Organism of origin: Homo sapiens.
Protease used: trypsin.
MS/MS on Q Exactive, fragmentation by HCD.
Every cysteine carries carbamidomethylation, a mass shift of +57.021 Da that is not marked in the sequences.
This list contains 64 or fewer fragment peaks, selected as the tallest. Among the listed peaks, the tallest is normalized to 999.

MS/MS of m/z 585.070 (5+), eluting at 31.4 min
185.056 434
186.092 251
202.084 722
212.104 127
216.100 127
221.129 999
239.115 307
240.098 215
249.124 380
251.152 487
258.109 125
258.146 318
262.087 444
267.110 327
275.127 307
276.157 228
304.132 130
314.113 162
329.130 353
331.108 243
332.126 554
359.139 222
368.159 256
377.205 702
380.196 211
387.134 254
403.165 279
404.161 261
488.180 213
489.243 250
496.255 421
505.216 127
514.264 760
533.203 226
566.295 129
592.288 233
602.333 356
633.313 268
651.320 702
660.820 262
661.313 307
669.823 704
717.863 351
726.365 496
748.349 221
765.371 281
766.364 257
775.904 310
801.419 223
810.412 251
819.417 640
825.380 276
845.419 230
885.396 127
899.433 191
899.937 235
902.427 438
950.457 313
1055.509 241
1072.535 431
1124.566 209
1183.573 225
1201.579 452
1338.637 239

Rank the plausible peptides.
* SNW(ox)EAGNTFTCSVLHEGLHNHHTEK: 0.90

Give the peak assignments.
y4 (514.264); b2 (202.084); y11^2 (669.823); y3 (377.205); y5 (651.320); y14^2 (819.417); int. W(ox)E (332.126); y12^2 (726.365); int. LH (251.152); y10 (1201.579); int. TC (262.087); y7 (902.427); b2-NH3 (185.056); y9 (1072.535); y4-H2O (496.255); y4-NH3^2 (249.124); int. HE (267.110); y2-H2O (258.146); y13^2 (775.904); int. HT (239.115); int. HH (275.127); y11-NH3^2 (661.313); y6 (765.371); int. W(ox)EA (403.165); y5-H2O (633.313); y11-H2O^2 (660.820); b3 (404.161); int. HTE (368.159); b3-NH3 (387.134); y14-H2O^2 (810.412); y9-NH3 (1055.509); y11 (1338.637); y15^2 iso1 (899.937); y10-H2O^2 (592.288); y2 (276.157); b4 (533.203); y10-H2O (1183.573); y6-NH3 (748.349); int. EAG-H2O (240.098); int. LHE (380.196); y15^2 (899.433); int. W(ox)E-H2O (314.113); int. W(ox)E-CO (304.132); int. NT (216.100); int. HHTE (505.216); y7-NH3 (885.396); int. EAG (258.109)

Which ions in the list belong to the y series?
y2, y3, y4, y5, y6, y7, y9, y10, y11, y12, y13, y14 and y15.

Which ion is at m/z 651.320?
It is y5 at m/z 651.320: the last 5 residues (HHTEK), charge 1+.

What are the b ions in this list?
b2, b3 and b4.